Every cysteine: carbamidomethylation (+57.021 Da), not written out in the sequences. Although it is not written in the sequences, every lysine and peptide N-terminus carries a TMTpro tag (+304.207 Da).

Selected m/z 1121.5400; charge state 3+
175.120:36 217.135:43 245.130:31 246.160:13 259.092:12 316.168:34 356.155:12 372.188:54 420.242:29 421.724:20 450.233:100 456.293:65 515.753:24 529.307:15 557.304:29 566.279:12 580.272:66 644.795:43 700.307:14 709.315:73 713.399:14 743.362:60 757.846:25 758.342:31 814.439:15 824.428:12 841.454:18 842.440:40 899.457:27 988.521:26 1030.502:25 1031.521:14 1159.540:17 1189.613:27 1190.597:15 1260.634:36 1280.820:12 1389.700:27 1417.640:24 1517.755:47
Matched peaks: y1 +R = 175.12, y2 +A = 246.16, y4 +PI = 456.29, y6 +QE = 713.40, y7 +Q = 841.45, y8 +F = 988.52, y10 +SN = 1189.61, y11 +A = 1260.63, y12 +E = 1389.70, y14 +GA = 1517.76, b1 +D = 420.24, b2 +H = 557.30, b4 +GE = 743.36, b4++ = 372.19, b5 +V = 842.44, b5++ = 421.72, b6 +G = 899.46, b6++ = 450.23, b7 +M = 1030.50, b7++ = 515.75, b8 +E = 1159.54, b8++ = 580.27, b9++ +E = 644.80, b10 +E = 1417.64, b10++ = 709.32, b11++ +P = 757.85, b5-H2O = 824.43, b10-H2O++ = 700.31, a2 = 529.31, a5 = 814.44, int(PF-CO) = 217.14, int(PF) = 245.13, int(EE) = 259.09, int(PFA) = 316.17, b11++ isotope = 758.34
Match: DHGEVGMEEEPFALGAEASNFQQEPIAR (prob. 99%)
PTMs: only the fixed ones
Chemical formula: C139[13C]7H221N37[15N]2O50S
Theoretical neutral mass: 3361.5846 Da
Explained intensity: 95%
Bond coverage: 20 of 27
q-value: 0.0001
From protein: Synaptopodin (Synpo, Q8CC35)
Protein's organism: Mus musculus
Measured neutral mass: 3361.598 Da
Order not shown by the fragments: G3-E4, F12-L14, G15-A16, S19-N20, Q23-E24, P25-I26

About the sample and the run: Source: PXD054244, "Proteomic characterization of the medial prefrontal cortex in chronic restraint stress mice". The sample comes from Mus musculus. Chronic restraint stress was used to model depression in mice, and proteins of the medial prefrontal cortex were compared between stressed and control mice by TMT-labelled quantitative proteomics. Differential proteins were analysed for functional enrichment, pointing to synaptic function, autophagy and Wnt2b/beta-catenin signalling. Conditions of this sample: material: medial prefrontal cortex. Digest: trypsin. The spectra were recorded on Orbitrap Fusion Lumos.